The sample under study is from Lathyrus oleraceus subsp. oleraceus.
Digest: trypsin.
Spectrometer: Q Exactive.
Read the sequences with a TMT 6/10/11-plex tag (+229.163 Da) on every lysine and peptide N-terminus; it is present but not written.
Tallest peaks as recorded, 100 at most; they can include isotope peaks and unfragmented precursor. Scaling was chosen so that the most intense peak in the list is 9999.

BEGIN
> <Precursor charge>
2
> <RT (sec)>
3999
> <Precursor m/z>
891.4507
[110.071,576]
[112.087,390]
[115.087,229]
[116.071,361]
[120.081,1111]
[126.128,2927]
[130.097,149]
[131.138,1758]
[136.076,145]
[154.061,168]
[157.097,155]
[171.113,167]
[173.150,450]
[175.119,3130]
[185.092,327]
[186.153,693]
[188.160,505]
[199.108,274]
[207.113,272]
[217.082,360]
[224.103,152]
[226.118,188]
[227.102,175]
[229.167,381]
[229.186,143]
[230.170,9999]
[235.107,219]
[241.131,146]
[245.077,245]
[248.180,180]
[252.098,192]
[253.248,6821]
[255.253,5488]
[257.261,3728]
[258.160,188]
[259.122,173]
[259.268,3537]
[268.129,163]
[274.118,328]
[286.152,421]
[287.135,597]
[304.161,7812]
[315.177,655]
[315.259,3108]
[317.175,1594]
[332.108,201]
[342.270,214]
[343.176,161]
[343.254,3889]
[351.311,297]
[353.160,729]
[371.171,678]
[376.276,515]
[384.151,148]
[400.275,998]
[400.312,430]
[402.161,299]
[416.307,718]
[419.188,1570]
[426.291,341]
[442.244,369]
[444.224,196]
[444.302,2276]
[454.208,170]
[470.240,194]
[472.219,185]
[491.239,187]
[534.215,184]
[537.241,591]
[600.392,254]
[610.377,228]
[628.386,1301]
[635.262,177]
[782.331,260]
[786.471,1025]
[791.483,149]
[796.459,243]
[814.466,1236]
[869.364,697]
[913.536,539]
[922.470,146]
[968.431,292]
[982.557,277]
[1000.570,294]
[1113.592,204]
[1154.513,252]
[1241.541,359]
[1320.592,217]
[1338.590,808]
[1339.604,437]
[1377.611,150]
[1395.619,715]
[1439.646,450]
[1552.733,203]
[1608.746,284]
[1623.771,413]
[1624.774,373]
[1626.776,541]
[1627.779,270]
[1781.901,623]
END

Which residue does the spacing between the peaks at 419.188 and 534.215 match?
Between the peaks lies a gap of 115.027, matching aspartate (D), for which the residue mass is 115.027.

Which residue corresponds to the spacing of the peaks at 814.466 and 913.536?
The interval measures 99.070 and matches valine (V), residue mass 99.068.

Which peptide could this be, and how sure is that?
ITPSWVSFTDDER, probability 99%

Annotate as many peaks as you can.
112.09 is Imm-R-NH3 | 120.08 is Imm-F | 126.13 is reporter | 131.14 is reporter | 175.12 is y1 | 230.17 is intact tag | 286.15 is y2-H2O | 287.14 is y2-NH3 | 304.16 is y2 | 315.26 is a1 | 332.11 is TDD internal | 343.25 is b1 | 353.16 is PSW-H2O internal | 371.17 is PSW internal | 402.16 is y3-NH3 | 416.31 is a2 | 419.19 is y3 | 426.29 is b2-H2O | 444.30 is b2 | 470.24 is PSWV internal | 472.22 is TPSW internal | 534.22 is y4 | 600.39 is a4 | 610.38 is b4-H2O | 628.39 is b4 | 635.26 is y5 | 782.33 is y6 | 786.47 is a5 | 796.46 is b5-H2O | 814.47 is b5 | 869.36 is y7 | 913.54 is b6 | 968.43 is y8 | 982.56 is b7-H2O | 1000.57 is b7 | 1154.51 is y9 | 1241.54 is y10 | 1320.59 is y11-H2O | 1338.59 is y11 | 1339.60 is y11 isotope | 1439.65 is y12 | 1781.90 is precursor

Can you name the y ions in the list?
y1, y2, y3, y4, y5, y6, y7, y8, y9, y10, y11 and y12.

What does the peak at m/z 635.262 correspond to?
Ion y5 is the peak at m/z 635.262: the last 5 residues (TDDER), charge 1+.

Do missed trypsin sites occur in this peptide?
Count: 0.